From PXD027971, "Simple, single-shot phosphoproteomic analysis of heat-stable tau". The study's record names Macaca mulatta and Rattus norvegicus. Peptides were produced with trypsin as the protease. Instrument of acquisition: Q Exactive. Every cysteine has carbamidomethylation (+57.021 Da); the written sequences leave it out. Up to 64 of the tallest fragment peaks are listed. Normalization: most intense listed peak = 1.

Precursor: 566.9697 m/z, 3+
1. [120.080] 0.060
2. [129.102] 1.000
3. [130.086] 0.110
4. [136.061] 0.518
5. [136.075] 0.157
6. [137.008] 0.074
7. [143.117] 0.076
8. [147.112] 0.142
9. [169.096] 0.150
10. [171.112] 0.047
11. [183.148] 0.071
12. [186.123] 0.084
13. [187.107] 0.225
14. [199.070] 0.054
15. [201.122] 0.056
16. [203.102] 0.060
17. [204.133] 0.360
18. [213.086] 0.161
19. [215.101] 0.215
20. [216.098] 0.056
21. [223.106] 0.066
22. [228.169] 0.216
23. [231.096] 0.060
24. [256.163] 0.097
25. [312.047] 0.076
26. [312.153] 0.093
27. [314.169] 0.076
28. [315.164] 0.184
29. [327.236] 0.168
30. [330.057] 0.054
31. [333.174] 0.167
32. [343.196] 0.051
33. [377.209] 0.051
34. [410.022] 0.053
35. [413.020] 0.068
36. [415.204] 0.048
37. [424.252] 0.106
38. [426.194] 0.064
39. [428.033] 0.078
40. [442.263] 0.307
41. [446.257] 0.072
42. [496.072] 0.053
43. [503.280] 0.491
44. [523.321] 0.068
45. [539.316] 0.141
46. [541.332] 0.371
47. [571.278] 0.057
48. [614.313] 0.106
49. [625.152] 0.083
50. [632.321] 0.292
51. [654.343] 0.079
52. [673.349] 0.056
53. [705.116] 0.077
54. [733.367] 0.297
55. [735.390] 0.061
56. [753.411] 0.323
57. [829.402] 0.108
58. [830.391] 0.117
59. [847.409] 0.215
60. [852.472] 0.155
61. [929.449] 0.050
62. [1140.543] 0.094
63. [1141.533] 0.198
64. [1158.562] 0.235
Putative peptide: VDVKVPDVNTEGLEGK
Est. probability: 99%
Modifications: none; Molecular formula: C73H123N19O27; Calculated mass: 1697.8836 Da; Error: +2.2 ppm; Backbone bonds with an ion: 13 of 15; From protein: AHNAK nucleoprotein (Ahnak, A0ABK0LFP9); Precursor neutral mass: 1697.887 Da; Order not fixed by the main ion series: V1-D2, P6-D7
Ion assignments:
y1-H2O	129.102
y5	503.280
b5	541.332
y2	204.133
b7	753.411
b4	442.263
y7	733.367
y6	632.321
y11	1158.562
a2	187.107
internal-VK	228.169
y8	847.409
b2	215.101
y11-NH3	1141.533
y3-H2O	315.164
internal-VKV	327.236
y3	333.174
internal-PD	213.086
b8	852.472
y1	147.112
y8-NH3	830.391
y1-NH3	130.086
y8-H2O	829.402
b4-H2O	424.252
y6-H2O	614.313
y11-H2O	1140.543
internal-VPD	312.153
y2-H2O	186.123
internal-GL-CO	143.117
b3	314.169
y4	446.257
b5-H2O	523.321
internal-PDVN	426.194
internal-TE-CO	203.102
internal-TE	231.096
internal-NT	216.098
internal-DVK	343.196
b7++	377.209
y9-NH3	929.449
y8-H2O++	415.204
internal-GL	171.112